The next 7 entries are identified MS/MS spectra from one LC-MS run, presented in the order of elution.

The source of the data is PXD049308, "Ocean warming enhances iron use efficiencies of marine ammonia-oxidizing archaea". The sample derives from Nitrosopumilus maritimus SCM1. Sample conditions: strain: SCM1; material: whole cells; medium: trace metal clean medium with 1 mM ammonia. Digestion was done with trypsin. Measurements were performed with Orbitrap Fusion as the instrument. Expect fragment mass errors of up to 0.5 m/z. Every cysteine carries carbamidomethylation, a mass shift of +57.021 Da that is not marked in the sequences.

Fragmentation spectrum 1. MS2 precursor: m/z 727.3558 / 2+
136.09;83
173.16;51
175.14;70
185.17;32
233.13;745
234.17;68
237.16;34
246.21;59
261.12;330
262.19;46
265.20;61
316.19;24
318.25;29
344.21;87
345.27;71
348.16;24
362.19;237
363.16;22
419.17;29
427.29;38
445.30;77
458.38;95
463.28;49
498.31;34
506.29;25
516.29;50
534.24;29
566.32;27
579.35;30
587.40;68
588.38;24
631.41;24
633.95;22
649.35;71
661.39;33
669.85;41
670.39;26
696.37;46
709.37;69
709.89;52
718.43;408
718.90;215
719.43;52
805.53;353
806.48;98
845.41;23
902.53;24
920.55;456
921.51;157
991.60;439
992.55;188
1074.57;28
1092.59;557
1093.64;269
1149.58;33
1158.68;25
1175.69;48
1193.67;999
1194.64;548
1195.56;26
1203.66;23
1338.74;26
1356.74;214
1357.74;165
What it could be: {"PYTTADSMEIVAR": "99%"}
Neutral mass: 1452.697 Da
Fragment annotation: 1193.67: y11, 233.13: a2, 1092.59: y10, 1194.64: y11 M+1, 920.55: y8, 991.60: y9, 805.53: y7, 261.12: b2, 1093.64: y10 M+1, 362.19: b3, 1356.74: y12, 992.55: y9 M+1, 1357.74: y12 M+1, 921.51: y8 M+1, 806.48: y7 M+1, 458.38: y4, 344.21: b3-H2O, 136.09: imm. Y, 445.30: b4-H2O, 649.35: b6, 175.14: y1, 587.40: y5, 246.21: y2, 516.29: b5-H2O, 463.28: b4, 1175.69: y11-H2O, 534.24: b5, 1074.57: y10-H2O, 1338.74: y12-H2O, 506.29: a5, 631.41: b6-H2O, 902.53: y8-H2O, 588.38: y5 M+1, 363.16: b3 M+1

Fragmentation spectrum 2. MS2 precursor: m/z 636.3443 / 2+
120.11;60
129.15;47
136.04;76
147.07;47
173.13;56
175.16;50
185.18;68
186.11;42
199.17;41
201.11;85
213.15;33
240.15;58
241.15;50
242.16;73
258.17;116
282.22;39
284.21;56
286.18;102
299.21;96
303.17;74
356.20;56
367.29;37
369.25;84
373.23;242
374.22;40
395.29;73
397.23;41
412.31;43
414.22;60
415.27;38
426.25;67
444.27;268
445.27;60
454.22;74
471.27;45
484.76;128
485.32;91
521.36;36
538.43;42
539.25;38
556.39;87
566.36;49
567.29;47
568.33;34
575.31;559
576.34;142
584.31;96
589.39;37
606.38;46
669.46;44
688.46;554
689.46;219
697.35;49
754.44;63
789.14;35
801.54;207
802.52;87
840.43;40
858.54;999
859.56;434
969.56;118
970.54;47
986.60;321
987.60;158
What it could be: {"N[+0.9840]GIQGLIMAPTR": "98%"}
Neutral mass: 1270.674 Da
Fragment annotation: 858.54: y8, 575.31: y5, 688.46: y6, 859.56: y8 M+1, 986.60: y9, 444.27: y4, 373.23: y3, 689.46: y6 M+1, 801.54: y7, 987.60: y9 M+1, 576.34: y5 M+1, 484.76: y9-H2O^2, 969.56: y9-NH3, 258.17: a3 or y2-H2O, 286.18: b3, 584.31: b6, 556.39: a6, 802.52: y7 M+1, 454.22: b5-NH3, 426.25: y4-H2O, 445.27: y4 M+1, 414.22: b4, 173.13: b2, 356.20: y3-NH3, 175.16: y1, 566.36: b6-H2O, 697.35: b7, 970.54: y9-NH3 M+1, 471.27: b5, 669.46: a7, 397.23: b4-NH3, 840.43: y8-H2O, 374.22: y3 M+1

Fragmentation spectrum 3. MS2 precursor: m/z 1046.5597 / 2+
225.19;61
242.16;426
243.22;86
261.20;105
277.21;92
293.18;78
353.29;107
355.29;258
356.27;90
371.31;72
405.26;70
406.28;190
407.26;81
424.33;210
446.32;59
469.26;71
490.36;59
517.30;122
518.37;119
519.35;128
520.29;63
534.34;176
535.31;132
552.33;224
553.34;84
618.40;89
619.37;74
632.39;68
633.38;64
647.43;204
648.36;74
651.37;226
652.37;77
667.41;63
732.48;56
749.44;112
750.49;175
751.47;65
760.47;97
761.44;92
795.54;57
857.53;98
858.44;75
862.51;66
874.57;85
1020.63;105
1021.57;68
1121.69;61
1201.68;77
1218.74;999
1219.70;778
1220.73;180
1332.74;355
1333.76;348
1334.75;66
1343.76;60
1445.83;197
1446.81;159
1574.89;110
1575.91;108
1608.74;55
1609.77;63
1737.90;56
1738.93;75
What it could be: {"IQLYELNPTGNVVVQYNK": "99%"}
Neutral mass: 2091.105 Da
Peptide ends: one end was not made by the enzyme
Fragment annotation: 1218.74: y11, 1219.70: y11 M+1, 242.16: b2, 1332.74: y12, 1333.76: y12 M+1, 355.29: b3, 651.37: y5, 552.33: y4, 424.33: y3, 647.43: b5, 1445.83: y13, 406.28: y3-H2O, 534.34: y4-H2O, 750.49: y6, 1446.81: y13 M+1, 518.37: b4, 1574.89: y14, 1575.91: y14 M+1, 261.20: y2, 1020.63: y9, 857.53: b7-NH3, 760.47: b6, 356.27: b3 M+1, 874.57: b7, 553.34: y4 M+1, 1201.68: y11-NH3, 652.37: y5 M+1, 648.36: b5 M+1, 1021.57: y9 M+1, 751.47: y6 M+1, 225.19: b2-NH3, 1121.69: y10, 490.36: a4, 1737.90: y15

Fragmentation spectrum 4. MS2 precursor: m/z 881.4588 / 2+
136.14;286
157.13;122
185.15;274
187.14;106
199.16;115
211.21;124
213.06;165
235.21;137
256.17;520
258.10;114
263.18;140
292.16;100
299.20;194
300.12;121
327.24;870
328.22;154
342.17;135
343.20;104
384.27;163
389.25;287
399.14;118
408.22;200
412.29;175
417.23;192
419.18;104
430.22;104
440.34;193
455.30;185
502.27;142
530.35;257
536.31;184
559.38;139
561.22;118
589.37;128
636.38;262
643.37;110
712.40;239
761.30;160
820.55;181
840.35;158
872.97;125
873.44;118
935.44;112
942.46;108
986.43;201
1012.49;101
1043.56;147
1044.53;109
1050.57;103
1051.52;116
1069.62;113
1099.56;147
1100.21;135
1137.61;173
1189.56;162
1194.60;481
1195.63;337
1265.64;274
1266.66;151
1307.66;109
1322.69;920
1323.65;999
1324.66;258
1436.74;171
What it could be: {"AAIAIGAGSDDVNAFLEK": "99%"}
Neutral mass: 1760.903 Da
Peptide ends: one end was not made by the enzyme
Fragment annotation: 1322.69: y13, 327.24: b4, 256.17: b3, 1194.60: y11, 1195.63: y11 M+1, 389.25: y3, 1265.64: y12, 712.40: b9, 299.20: a4, 440.34: b5, 536.31: y4, 820.55: y7, 412.29: a5, 1137.61: y10, 1266.66: y12 M+1, 589.37: y5-H2O, 935.44: y8, 942.46: b11, 1050.57: y9

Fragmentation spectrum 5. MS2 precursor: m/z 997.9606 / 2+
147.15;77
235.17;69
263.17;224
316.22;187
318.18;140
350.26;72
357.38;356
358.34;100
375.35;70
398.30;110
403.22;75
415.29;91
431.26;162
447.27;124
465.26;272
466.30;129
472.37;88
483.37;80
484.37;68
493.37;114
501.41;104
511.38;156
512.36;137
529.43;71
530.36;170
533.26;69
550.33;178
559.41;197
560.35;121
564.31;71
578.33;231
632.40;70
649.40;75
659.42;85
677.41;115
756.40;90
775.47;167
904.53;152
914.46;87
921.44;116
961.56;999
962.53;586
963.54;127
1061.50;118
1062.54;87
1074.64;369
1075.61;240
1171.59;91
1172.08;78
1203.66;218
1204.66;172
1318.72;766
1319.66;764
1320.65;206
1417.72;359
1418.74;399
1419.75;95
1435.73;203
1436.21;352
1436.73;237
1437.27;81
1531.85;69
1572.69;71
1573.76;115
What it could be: {"FDSDLVDEIGETDSDPIK": "99%"}
Neutral mass: 1993.907 Da
Peptide ends: one end was not made by the enzyme
Fragment annotation: 961.56: y9, 1318.72: y12, 1319.66: y12 M+1, 962.53: y9 M+1, 1418.74: b13-H2O, 1074.64: y10, 1417.72: y13, 357.38: y3, 465.26: b4, 1075.61: y10 M+1, 1436.73: b13, 578.33: b5, 263.17: b2, 1203.66: y11, 559.41: y5, 550.33: a5, 1204.66: y11 M+1, 775.47: y7, 904.53: y8, 447.27: b4-H2O, 921.44: b8, 677.41: b6, 358.34: y3 M+1, 1419.75: b13-H2O M+1, 472.37: y4, 659.42: b6-H2O, 147.15: y1, 649.40: a6, 350.26: b3, 235.17: a2

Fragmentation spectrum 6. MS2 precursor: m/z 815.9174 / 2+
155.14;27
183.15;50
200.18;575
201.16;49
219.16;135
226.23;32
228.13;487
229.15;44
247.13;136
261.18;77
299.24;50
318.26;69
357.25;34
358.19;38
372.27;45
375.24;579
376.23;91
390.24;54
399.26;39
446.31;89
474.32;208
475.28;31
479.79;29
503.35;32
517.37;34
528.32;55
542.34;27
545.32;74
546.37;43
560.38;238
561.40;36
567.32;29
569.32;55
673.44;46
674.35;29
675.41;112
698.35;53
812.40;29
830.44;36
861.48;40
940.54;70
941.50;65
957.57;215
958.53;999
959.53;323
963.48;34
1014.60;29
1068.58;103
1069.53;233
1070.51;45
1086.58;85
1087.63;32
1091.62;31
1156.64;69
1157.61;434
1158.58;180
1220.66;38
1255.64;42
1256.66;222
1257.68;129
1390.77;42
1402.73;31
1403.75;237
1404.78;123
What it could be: {"NIFVAQPWN[+0.9840]GLENK": "99%"}
Neutral mass: 1629.820 Da
Fragment annotation: 958.53: y8, 375.24: b3, 200.18: a2, 228.13: b2, 1157.61: y10, 959.53: y8 M+1, 560.38: y5, 1403.75: y12, 1069.53: y9-NH3, 1256.66: y11, 474.32: b4, 1158.58: y10 M+1, 1257.68: y11 M+1, 1404.78: y12 M+1, 675.41: y6, 1068.58: y9-H2O, 376.23: b3 M+1, 446.31: a4, 1086.58: y9, 261.18: y2, 545.32: b5, 940.54: y8-H2O, 528.32: b5-NH3, 390.24: y3, 673.44: b6, 1070.51: y9-NH3 M+1, 372.27: y3-H2O, 861.48: y7, 358.19: b3-NH3, 561.40: y5 M+1, 517.37: a5, 357.25: b3-H2O, 1087.63: y9 M+1, 503.35: y4, 475.28: b4 M+1, 479.79: y8^2, 542.34: y5-H2O

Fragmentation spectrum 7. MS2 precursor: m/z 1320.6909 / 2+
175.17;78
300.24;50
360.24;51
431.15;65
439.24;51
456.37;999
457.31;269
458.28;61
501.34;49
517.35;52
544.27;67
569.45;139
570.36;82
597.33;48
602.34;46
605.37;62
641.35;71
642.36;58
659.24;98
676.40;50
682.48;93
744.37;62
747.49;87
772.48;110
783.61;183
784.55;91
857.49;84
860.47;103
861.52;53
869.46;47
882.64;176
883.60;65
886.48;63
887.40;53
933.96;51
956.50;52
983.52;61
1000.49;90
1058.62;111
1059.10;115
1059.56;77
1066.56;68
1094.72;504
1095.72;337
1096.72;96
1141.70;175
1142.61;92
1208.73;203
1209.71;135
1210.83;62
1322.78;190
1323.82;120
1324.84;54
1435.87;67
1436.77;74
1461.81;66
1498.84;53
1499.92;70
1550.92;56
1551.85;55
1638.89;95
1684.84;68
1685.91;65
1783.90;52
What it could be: {"GLGVSQMAIVDANQDPAILAANACLK": "90%"}
Neutral mass: 2639.367 Da
Fragment annotation: 1141.70: y11, 860.47: y8, 1142.61: b12, 747.49: y7, 857.49: b9, 1499.92: b15, 1684.84: y16, 1685.91: y16 M+1, 744.37: b8, 605.37: y5, 861.52: y8 M+1, 1498.84: y14, 1783.90: y17, 676.40: y6